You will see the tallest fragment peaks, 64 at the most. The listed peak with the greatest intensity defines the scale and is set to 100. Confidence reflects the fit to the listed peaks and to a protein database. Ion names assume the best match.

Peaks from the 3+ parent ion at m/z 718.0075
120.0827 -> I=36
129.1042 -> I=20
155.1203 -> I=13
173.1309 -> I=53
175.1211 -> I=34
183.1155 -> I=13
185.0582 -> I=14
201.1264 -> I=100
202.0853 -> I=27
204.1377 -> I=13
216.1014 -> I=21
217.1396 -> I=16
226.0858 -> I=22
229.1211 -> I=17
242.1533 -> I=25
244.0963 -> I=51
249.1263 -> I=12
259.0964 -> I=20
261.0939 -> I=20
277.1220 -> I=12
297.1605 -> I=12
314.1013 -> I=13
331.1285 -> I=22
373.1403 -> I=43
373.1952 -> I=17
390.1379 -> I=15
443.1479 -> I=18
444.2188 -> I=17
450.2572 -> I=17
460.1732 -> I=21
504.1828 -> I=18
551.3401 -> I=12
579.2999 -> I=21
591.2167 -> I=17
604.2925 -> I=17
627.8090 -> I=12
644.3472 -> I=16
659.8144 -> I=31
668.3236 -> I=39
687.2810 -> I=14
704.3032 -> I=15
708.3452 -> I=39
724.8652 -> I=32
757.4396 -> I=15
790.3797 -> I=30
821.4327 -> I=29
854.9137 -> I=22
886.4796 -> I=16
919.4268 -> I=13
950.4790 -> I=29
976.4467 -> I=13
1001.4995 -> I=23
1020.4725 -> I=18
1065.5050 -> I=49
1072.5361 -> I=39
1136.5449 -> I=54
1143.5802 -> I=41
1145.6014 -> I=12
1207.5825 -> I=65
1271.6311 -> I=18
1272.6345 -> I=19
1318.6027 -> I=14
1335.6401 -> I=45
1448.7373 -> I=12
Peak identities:
ion	m/z
y1	175.1211
y3	450.2572
y4	579.2999
y5	708.3452
y6	821.4327
y7	950.4790
y8	1065.5050
y9	1136.5449
y10	1207.5825
y10^2	604.2925
y11	1335.6401
y11^2	668.3236
y12	1448.7373
y12^2	724.8652
y13^2	790.3797
y14^2	854.9137
y15^2	919.4268
y16^2	976.4467
b2	201.1264
b4	444.2188
b6	704.3032
y5-CH4SO	644.3472
y7-CH4SO	886.4796
y8-CH4SO	1001.4995
y9-CH4SO	1072.5361
y10-CH4SO	1143.5802
y11-NH3	1318.6027
y11-NH3^2	659.8144
b2-H2O	183.1155
b3-H2O	297.1605
b6-NH3	687.2810
a2	173.1309
SN internal	202.0853
NE-CO internal	216.1014
NE-H2O internal	226.0858
IQ internal	242.1533
NE internal	244.0963
EE internal	259.0964
EM internal	261.0939
SNE internal	331.1285
NEE internal	373.1403
MIQ internal	373.1952
EEM internal	390.1379
SNEE internal	460.1732
NEEM internal	504.1828
Rank 1: LSNEEMIQAADELEEM(ox)KR [secure]
PTMs: oxidation on M16
Theoretical neutral mass: 2150.9824 Da
Error: +8.5 ppm
Bond coverage: 15 of 17
Organism: Homo sapiens

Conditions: The sample under study is from Homo sapiens. Ions fragmented via HCD.